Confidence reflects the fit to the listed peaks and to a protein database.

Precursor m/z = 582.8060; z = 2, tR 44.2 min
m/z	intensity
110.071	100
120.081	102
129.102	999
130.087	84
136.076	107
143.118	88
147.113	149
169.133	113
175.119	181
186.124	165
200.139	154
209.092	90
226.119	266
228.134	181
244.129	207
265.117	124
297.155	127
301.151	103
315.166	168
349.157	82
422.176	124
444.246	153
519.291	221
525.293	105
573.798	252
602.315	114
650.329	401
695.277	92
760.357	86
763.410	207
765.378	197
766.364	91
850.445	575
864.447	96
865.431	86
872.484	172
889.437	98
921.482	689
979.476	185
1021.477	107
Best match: DKASIMGVSTR
Chance of being right: 99%
Modified residues: none
Molecular formula: C47H85N15O17S
Calculated monoisotopic mass: 1163.5969 Da
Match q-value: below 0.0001
Observed mass: 1163.597 Da
Order not fixed by the main ion series: G7-S9
Ions assigned: y1 at 175.12 | y5 at 519.29 | y6 at 650.33 | y7 at 763.41 | y8 at 850.45 | y9 at 921.48 | y10^2 at 525.29 | b2 at 244.13 | b3 at 315.17 | b9 at 889.44 | b2-18 at 226.12 | b3-18 at 297.16 | precursor-18^2 at 573.80 | internal KA at 200.14

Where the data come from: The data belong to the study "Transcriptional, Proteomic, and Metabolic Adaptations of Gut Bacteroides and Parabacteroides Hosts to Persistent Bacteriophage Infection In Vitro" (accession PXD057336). Digested with trypsin. Mass spectrometer Orbitrap Exploris 480, fragmentation HCD.